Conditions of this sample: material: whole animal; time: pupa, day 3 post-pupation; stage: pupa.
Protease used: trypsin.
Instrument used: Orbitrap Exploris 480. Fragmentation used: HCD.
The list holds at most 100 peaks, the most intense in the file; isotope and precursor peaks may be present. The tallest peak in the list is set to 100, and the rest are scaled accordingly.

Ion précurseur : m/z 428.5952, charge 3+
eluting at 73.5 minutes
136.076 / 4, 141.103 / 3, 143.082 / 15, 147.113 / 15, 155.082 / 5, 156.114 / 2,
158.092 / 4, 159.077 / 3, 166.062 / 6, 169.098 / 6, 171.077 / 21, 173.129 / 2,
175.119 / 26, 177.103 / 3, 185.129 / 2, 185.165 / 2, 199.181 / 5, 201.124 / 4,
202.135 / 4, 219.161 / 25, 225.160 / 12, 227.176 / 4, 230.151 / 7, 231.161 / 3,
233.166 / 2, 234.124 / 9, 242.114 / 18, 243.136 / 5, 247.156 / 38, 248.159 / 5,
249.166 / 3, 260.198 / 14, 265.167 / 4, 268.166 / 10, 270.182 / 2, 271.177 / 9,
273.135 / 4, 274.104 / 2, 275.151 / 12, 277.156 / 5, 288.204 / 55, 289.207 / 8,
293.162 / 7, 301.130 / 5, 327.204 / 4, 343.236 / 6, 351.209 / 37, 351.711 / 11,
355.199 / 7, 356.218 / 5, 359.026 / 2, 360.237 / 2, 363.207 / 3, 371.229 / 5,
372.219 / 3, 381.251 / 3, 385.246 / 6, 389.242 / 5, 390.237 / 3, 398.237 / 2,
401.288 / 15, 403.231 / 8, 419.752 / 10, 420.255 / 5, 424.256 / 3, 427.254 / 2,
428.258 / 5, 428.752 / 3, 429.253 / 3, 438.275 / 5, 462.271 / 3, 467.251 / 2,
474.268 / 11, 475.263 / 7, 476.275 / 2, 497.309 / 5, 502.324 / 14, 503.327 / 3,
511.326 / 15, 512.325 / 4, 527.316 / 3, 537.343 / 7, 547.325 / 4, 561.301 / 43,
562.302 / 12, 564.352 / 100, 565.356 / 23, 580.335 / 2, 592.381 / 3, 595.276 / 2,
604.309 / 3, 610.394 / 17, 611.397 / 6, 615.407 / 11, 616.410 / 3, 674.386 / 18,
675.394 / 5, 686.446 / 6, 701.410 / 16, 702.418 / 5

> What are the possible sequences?
TKIPAVLSADLR (0.99)

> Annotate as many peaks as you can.
158.092 is y1-17; 175.119 is y1; 230.151 is b2; 268.166 is int PAV; 271.177 is y2-17; 274.104 is int SAD; 288.204 is y2; 289.207 is y2+i; 343.236 is b3; 371.229 is int AVLS; 381.251 is int IPAV; 403.231 is y3; 462.271 is y9-18^2; 474.268 is y4; 511.326 is b5; 512.325 is b5+i; 561.301 is y5; 562.302 is y5+i; 592.381 is b6-18; 610.394 is b6; 611.397 is b6+i; 674.386 is y6; 675.394 is y6+i

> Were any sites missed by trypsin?
1; cleavage was missed after K2.

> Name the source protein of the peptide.
Electron transfer flavoprotein subunit beta (692811, Q2F6A1), residues 173 to 184.